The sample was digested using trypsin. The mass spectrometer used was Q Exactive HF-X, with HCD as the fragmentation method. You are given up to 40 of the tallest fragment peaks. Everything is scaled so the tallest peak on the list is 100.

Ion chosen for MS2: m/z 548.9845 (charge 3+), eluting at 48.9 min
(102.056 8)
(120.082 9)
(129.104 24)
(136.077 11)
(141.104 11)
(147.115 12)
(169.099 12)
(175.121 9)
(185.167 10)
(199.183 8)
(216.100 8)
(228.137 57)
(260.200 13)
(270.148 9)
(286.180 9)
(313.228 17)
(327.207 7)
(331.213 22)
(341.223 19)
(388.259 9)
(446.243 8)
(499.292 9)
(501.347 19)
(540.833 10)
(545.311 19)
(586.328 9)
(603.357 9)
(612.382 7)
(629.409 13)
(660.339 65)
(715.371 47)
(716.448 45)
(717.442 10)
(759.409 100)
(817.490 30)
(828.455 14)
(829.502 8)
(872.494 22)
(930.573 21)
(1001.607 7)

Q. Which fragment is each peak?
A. 147.115 -> y1; 260.200 -> y2; 388.259 -> y3; 501.347 -> y4; 629.409 -> y5; 716.448 -> y6; 817.490 -> y7; 930.573 -> y8; 499.292 -> b4; 586.328 -> b5; 715.371 -> b6; 828.455 -> b7; 129.104 -> y1-H2O; 612.382 -> y5-NH3; 120.082 -> b2-H2O²⁺; 102.056 -> Imm-E

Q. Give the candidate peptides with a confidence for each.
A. KQELSELTSQLQLK, probability 99%